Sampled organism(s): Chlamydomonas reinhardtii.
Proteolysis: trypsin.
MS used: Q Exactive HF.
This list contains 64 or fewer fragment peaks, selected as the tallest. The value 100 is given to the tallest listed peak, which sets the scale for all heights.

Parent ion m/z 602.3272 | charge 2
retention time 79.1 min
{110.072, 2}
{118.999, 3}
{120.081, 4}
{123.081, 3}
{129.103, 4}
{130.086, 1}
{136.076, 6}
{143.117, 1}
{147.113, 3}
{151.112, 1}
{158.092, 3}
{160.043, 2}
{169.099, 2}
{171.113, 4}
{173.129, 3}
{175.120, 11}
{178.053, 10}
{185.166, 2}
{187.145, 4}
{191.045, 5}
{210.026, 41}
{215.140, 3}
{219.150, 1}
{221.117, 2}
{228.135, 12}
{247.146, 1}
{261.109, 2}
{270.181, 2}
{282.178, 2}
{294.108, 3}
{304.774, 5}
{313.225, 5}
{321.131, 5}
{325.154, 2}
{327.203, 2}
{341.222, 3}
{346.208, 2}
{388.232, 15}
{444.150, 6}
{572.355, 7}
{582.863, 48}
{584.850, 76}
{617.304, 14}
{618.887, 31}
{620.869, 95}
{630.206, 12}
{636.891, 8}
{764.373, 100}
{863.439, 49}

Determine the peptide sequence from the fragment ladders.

A neutral mass of 1202.640 Da follows from the precursor at m/z 602.3272 with charge 2+.

Reading the y ions from the C-terminus, with water plus a proton (19.018) as the start:
y1 175.120: +156.102 = R
y? 388.232: +213.112 = a gap that could be G + R, or N + V
y? 617.304: +229.072 = a gap that could be D + N
y? 764.373: +147.069 = F
y? 863.439: +99.066 = V
The whole peptide (MH+) lies 340.21 above the last y ion, matching a gap of unknown composition

From a start of one proton (1.007), the b ions read from the N-terminal end:
b2 171.113: +170.106 = a gap that could be A + V, or G + L/I
b3 228.135: +57.022 = G
b4 341.222: +113.087 = L/I

Result: <gap 170.106>GLVF<gap 229.072><gap 213.112>R, incomplete where a mass is shown. I and L are not distinguished.

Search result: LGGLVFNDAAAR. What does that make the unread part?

170.106: LG, 170.106 by calculation
229.072: ND, 229.070 by calculation
213.112: AAA, 213.111 by calculation
Total: 1202.641 Da calculated, 1202.640 Da from the precursor.

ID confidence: 99%
What each peak is:
764.373 y7
863.439 y8
388.232 y4
617.304 y6
228.135 b3
175.120 y1
313.225 a4
171.113 b2
120.081 immonium F
341.222 b4
158.092 y1-NH3
327.203 int(GGLV)
270.181 int(GLV)
143.117 a2